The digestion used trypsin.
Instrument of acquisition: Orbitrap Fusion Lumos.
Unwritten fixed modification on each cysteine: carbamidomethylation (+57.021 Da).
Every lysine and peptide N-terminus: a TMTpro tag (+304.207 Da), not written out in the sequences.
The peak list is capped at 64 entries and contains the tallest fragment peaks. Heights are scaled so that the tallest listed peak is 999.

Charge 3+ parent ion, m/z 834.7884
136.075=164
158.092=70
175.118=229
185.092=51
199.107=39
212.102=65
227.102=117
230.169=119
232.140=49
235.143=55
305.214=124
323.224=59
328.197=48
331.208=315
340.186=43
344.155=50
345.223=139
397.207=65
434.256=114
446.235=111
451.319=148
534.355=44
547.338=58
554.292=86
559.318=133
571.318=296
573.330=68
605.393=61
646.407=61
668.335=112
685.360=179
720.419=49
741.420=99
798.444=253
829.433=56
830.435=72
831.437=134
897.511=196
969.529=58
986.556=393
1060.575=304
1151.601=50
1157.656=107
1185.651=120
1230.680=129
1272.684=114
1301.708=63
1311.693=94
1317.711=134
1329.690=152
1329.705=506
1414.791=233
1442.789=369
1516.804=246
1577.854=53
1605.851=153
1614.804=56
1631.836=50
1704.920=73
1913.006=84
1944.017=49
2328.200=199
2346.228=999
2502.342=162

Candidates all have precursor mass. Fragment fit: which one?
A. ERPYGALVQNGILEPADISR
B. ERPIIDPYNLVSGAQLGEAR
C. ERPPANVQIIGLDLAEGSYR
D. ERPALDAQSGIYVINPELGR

D, that is, ERPALDAQSGIYVINPELGR. Number of matched b and y ions: 4 for A, 3 for B, 4 for C and 21 for D.

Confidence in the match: 0.90
Assigned peaks: 136.075 is Y immonium; 158.092 is y1-NH3; 175.118 is y1; 199.107 is int(PE-CO); 212.102 is int(NP); 227.102 is int(PE); 232.140 is y2; 305.214 is whole tag; 328.197 is y3-NH3; 340.186 is int(PEL); 344.155 is int(AQSG); 345.223 is y3; 397.207 is int(PALD); 434.256 is b1; 554.292 is y5-NH3; 571.318 is y5; 573.330 is b2-NH3; 668.335 is y6-NH3; 685.360 is y6; 741.420 is b4-NH3; 798.444 is y7; 897.511 is y8; 969.529 is b6-NH3; 986.556 is b6; 1060.575 is y9; 1157.656 is a8; 1185.651 is b8; 1230.680 is y11; 1272.684 is b9; 1301.708 is a10; 1311.693 is b10-H2O; 1317.711 is y12; 1329.705 is b10; 1414.791 is a11; 1442.789 is b11; 1516.804 is y14; 1577.854 is a12; 1605.851 is b12; 1614.804 is y15-NH3; 1631.836 is y15; 1704.920 is b13; 1913.006 is y18; 2502.342 is prec